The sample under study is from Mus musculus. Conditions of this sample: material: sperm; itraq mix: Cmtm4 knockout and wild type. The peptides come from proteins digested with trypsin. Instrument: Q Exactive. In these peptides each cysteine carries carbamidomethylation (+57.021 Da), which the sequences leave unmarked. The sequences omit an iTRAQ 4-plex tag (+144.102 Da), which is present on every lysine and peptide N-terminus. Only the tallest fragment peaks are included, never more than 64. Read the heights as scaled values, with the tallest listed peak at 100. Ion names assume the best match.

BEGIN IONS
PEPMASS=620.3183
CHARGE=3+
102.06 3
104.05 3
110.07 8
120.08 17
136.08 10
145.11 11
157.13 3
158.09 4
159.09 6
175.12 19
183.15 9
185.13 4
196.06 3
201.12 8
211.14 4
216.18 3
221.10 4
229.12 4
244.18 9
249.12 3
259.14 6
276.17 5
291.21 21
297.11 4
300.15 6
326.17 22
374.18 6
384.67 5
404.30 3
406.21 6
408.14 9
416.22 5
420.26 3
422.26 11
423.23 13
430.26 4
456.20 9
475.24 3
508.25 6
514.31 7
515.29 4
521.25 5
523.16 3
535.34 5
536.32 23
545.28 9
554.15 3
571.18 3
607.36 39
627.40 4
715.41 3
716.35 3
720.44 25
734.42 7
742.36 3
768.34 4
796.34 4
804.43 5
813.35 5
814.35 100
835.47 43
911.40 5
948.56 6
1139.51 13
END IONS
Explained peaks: 175.12 (y1 +R), 276.17 (y2 +T), 423.23 (y3 +F), 536.32 (y4 +L), 607.36 (y5 +A), 720.44 (y6 +I), 835.47 (y7 +D), 948.56 (y8 +L), 244.18 (b1 +V), 430.26 (b2 +W), 545.28 (b3 +D), 814.35 (b6 +N(-17.03)GD), 911.40 (b7 +P), 1139.51 (b9 +LD), 158.09 (y1-NH3), 259.14 (y2-NH3), 406.21 (y3-NH3), 796.34 (b6-H2O), 216.18 (a1), 157.13 (internal-IA-CO), 183.15 (internal-PL-CO), 185.13 (internal-IA), 201.12 (internal-LD-CO), 211.14 (internal-PL), 229.12 (internal-LD), 249.12 (internal-FT), 300.15 (internal-DIA), 326.17 (internal-DPL), 120.08 (immonium F), 159.09 (immonium W), 145.11 (cleaved tag)
ID: VWDN(-17.03)GDPLDIALFTR (55%)